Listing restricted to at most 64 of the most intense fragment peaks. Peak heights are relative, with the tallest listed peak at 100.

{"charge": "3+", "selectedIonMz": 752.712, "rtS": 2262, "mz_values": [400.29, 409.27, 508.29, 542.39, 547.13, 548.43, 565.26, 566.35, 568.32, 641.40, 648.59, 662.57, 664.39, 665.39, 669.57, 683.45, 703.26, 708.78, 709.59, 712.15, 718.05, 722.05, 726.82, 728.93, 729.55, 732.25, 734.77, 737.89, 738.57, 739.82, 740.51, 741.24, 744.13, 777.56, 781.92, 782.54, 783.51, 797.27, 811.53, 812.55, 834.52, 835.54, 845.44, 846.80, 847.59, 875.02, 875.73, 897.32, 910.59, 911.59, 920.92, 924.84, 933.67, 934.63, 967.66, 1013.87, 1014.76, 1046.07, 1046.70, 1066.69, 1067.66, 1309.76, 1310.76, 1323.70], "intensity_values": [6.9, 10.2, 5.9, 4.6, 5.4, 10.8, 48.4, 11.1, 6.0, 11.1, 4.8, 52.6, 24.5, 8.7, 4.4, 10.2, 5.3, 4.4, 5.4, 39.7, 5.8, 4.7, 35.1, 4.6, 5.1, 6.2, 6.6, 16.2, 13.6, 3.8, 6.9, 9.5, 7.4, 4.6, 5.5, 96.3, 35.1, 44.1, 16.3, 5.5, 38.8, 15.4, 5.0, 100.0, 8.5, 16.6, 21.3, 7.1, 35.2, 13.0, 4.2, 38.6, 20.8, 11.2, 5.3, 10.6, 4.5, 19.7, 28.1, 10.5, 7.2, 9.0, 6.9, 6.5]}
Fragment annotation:
y3: 409.27
y4: 508.29
y5: 565.26
y6: 664.39
y7: 777.56
y8: 834.52
y9: 933.67
y10: 1046.70
b5: 568.32
b6: 683.45
b7: 782.54
b12: 1323.70
b12++: 662.57
b13++: 712.15
b14++: 740.51
b15++: 797.27
b16++: 846.80
b17++: 875.02
b18++: 924.84
b20++: 1046.07
y5 isotope: 566.35
b7 isotope: 783.51
y8 isotope: 835.54
y9 isotope: 934.63
Candidates: {"VEPIEDVPC(+57.02)GNIVGLVGVDQF": "firm"}
Modified residues: carbamidomethylation on C9
Elemental formula: C100H158N24O33S
Monoisotopic mass: 2255.1144 Da
Matched intensity: 65%
Bonds covered: 12 of 20
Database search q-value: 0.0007
Source protein: Elongation factor 2 (EEF2, P13639)
Protein positions: 458-478
Precursor neutral mass: 2255.114 Da

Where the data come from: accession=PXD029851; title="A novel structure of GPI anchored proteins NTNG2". The sample was sourced from Homo sapiens. The sample: strain: Expi293F; material: purified protein from PI-PLC-released cell supernatant; genotype: transient expression of HA-NTNG2; extract: HA affinity purification, in-gel chymotrypsin digest. The digesting enzyme was chymotrypsin. Measured on LTQ Orbitrap Velos. Fragment masses are of low resolution, good to about 0.5 m/z.